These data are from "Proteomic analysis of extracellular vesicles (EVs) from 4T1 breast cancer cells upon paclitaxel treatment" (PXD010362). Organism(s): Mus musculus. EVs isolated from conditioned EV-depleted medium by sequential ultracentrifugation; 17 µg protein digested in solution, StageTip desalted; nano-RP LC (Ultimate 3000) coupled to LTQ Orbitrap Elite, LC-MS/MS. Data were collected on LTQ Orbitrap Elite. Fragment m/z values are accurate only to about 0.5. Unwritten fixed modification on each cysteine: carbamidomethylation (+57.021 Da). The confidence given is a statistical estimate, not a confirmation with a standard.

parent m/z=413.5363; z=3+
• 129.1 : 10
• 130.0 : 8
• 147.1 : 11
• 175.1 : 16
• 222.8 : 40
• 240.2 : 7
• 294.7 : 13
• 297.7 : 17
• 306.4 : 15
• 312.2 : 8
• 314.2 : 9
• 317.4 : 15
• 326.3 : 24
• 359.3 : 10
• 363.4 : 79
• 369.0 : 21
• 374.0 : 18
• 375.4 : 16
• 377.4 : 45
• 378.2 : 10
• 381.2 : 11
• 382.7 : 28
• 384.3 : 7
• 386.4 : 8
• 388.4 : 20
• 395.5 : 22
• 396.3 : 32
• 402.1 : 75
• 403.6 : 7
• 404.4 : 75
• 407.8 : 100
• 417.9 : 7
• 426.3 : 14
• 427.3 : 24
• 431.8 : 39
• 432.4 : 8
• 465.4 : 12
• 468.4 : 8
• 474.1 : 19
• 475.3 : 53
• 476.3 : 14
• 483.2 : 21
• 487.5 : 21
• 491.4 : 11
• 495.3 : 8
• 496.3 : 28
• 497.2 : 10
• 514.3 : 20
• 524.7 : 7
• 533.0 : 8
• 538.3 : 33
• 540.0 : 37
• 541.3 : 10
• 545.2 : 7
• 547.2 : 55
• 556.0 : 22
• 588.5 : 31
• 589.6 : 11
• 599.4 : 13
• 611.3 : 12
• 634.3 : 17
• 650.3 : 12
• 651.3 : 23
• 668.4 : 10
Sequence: CSEHHISIQK (0.99)
Chemical formula: C51H83N17O17S
Monoisotopic mass: 1237.5874 Da
Backbone bonds with an ion: 7 of 9
From protein: Integrin alpha-2 (Itga2, Q62469)
Organism: Mus musculus
Order not fixed by the main ion series: S2-E3, I8-Q9
Annotation:
147.1 y1
294.7 y5^2+
326.3 b5^2+
363.4 y6^2+
382.7 b6^2+
388.4 y3
407.8 precursor-H2O^3+
426.3 b7^2+
431.8 y7^2+
475.3 y4
476.3 y4 M+1
496.3 y8^2+ or b4-H2O
514.3 b4
540.0 y9^2+
547.2 b9^2+
588.5 y5
589.6 y5 M+1
651.3 b5